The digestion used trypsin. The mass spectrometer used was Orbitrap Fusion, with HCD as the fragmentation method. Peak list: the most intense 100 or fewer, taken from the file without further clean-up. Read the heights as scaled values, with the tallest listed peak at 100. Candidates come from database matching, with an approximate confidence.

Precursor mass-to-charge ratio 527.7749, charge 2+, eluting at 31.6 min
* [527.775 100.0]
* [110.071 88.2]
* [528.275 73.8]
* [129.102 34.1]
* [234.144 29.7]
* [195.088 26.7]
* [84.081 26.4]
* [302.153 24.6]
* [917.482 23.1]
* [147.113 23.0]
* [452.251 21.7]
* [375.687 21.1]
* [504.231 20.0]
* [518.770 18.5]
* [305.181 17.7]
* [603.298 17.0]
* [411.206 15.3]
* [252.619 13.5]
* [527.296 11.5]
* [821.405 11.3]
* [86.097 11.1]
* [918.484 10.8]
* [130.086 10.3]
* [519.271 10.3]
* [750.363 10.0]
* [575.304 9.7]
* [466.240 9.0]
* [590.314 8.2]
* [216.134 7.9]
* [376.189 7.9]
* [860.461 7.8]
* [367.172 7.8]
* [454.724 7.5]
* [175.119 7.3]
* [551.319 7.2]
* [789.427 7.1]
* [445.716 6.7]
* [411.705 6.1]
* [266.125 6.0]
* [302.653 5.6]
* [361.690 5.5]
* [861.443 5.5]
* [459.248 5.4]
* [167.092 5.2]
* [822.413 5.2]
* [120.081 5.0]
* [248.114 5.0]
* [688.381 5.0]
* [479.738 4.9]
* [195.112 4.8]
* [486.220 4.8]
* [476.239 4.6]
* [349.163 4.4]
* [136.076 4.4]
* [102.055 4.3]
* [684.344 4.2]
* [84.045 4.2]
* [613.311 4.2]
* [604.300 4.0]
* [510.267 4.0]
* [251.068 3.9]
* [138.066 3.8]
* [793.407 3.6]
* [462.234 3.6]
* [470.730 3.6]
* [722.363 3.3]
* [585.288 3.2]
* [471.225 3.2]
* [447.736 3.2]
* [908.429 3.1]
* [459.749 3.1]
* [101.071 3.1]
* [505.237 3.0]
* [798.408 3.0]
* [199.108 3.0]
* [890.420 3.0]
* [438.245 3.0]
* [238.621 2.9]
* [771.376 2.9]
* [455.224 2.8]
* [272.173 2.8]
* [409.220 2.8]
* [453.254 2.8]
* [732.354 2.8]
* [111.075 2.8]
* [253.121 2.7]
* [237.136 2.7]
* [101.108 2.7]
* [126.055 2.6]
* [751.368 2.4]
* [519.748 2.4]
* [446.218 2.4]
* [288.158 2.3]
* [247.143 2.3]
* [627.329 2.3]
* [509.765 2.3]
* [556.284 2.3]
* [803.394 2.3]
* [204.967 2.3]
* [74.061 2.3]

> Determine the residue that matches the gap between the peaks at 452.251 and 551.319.
The spacing of 99.068 matches valine (V), whose residue mass is 99.068.

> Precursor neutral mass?
1053.535 Da, where the mass equals 2 times (m/z − 1.00728).

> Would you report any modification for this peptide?
No, nothing to report.

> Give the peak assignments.
147.11,y1
234.14,y2
305.18,y3
452.25,y4
551.32,y5
688.38,y6
789.43,y7
860.46,y8
917.48,y9
459.25,y9++
195.09,b2
266.13,b3
367.17,b4
504.23,b5
252.62,b5++
603.30,b6
302.15,b6++
750.36,b7
375.69,b7++
821.41,b8
411.21,b8++
908.43,b9
454.72,b9++
129.10,y1-H2O
130.09,y1-NH3
216.13,y2-H2O
288.16,y3-NH3
248.11,b3-H2O
349.16,b4-H2O
486.22,b5-H2O
585.29,b6-H2O
732.35,b7-H2O
803.39,b8-H2O
890.42,b9-H2O
445.72,b9-H2O++
167.09,a2
476.24,a5
575.30,a6
793.41,a8
518.77,parent-H2O++
527.78,parent++
237.14,int HV
247.14,int VF
409.22,int ATHV
74.06,immonium T
84.08,immonium K-NH3
101.11,immonium K
110.07,immonium H
120.08,immonium F
111.08,immonium H iso1
253.12,b5++ iso1
302.65,b6++ iso1
376.19,b7++ iso1
411.71,b8++ iso1
446.22,b9-H2O++ iso1
453.25,y4 iso1
455.22,b9++ iso1
459.75,y9++ iso1
505.24,b5 iso1
519.27,parent-H2O++ iso1
528.28,parent++ iso1
604.30,b6 iso1
751.37,b7 iso1
822.41,b8 iso1
918.48,y9 iso1

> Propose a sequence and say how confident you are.
HGATHVFASK
Est. probability: 99%
Other contenders: -